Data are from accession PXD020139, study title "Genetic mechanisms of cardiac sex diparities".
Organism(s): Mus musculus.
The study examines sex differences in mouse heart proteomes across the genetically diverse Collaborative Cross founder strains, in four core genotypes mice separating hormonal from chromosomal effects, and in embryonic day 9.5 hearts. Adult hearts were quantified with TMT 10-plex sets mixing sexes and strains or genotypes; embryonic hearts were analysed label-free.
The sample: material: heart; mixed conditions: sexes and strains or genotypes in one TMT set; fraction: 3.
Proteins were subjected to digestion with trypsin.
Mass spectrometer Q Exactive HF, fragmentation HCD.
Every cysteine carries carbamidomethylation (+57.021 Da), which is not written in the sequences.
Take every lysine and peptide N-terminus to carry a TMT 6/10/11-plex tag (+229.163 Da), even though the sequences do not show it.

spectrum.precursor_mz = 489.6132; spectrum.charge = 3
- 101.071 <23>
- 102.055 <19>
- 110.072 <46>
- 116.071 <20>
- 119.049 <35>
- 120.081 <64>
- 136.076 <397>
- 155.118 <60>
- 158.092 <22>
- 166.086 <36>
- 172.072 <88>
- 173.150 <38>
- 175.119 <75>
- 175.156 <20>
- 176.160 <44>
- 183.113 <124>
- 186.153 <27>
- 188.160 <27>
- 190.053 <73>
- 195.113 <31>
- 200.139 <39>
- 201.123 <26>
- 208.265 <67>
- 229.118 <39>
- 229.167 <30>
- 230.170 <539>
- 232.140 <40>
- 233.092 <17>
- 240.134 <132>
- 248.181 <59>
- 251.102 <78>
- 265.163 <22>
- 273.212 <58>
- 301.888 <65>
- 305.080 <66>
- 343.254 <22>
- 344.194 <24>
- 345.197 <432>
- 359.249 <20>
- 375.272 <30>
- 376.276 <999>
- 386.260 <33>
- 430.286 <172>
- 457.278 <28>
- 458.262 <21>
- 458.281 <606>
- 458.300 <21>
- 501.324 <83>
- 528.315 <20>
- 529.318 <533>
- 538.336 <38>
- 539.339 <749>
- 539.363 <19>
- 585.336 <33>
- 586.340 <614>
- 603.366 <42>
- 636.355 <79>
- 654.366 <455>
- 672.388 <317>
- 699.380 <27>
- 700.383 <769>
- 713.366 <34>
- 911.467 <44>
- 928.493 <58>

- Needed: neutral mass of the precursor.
  1465.818 Da, obtained as 3 × (m/z − 1.00728).

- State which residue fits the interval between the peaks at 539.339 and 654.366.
  The separation is 115.027, consistent with aspartate (D) at residue mass 115.027.

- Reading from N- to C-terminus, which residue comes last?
  Lysine, symbol K.

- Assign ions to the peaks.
  376.276 y1 +K; 539.339 y2 +Y; 654.366 y3 +D; 345.197 b1 +D; 458.281 b2 +L; 529.318 b3 +A; 586.340 b4 +G; 700.383 b5 +N; 928.493 b7 +ID; 359.249 y1-NH3; 636.355 y3-H2O; 911.467 b7-NH3; 430.286 a2; 501.324 a3; 672.388 a5; 172.072 int. GN; 201.123 int. ID-CO; 229.118 int. ID; 136.076 Y immonium; 230.170 cleaved tag

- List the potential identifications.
  DLAGNIDYK (confidence 99%)